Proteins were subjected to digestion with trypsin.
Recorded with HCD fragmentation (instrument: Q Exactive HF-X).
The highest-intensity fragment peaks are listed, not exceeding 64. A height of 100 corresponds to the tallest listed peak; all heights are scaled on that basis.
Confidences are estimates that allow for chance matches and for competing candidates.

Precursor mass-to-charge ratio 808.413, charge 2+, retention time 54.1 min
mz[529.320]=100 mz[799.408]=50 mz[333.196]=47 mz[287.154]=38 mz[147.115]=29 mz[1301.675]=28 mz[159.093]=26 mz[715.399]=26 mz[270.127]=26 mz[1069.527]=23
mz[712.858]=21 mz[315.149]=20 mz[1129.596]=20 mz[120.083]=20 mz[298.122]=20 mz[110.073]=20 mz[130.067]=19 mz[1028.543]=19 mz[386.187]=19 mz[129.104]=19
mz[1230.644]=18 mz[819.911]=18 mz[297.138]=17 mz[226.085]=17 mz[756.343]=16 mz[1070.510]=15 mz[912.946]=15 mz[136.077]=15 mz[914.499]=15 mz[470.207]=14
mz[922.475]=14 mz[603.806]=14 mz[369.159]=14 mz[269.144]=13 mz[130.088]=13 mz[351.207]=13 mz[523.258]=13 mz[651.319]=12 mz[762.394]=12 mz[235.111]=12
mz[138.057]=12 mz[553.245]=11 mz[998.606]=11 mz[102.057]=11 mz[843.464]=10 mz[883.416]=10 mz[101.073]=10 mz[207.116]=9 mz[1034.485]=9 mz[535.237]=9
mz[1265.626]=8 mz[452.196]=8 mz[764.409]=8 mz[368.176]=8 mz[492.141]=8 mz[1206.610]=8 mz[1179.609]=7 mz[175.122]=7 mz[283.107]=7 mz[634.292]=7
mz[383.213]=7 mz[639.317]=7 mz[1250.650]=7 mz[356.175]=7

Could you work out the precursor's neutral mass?
Neutral mass: 1614.811 Da; formula: (m/z − 1.00728) × 2.

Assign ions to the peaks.
147.115 (y1), 333.196 (y2), 529.320 (y4), 715.399 (y5), 843.464 (y6), 914.499 (y7), 1028.543 (y8), 1129.596 (y9), 1230.644 (y10), 1301.675 (y11), 315.149 (b2), 386.187 (b3), 129.104 (y1-H2O), 130.088 (y1-NH3), 297.138 (b2-H2O), 298.122 (b2-NH3), 368.176 (b3-H2O), 369.159 (b3-NH3), 470.207 (b4-NH3), 756.343 (b7-NH3), 883.416 (b8-H2O), 1265.626 (b11-H2O), 101.073 (a1), 287.154 (a2), 799.408 (p-H2O++), 383.213 (internal WPV), 159.093 (immonium W)

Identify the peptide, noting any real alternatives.
1. QWATTNAQWPVWK [99%]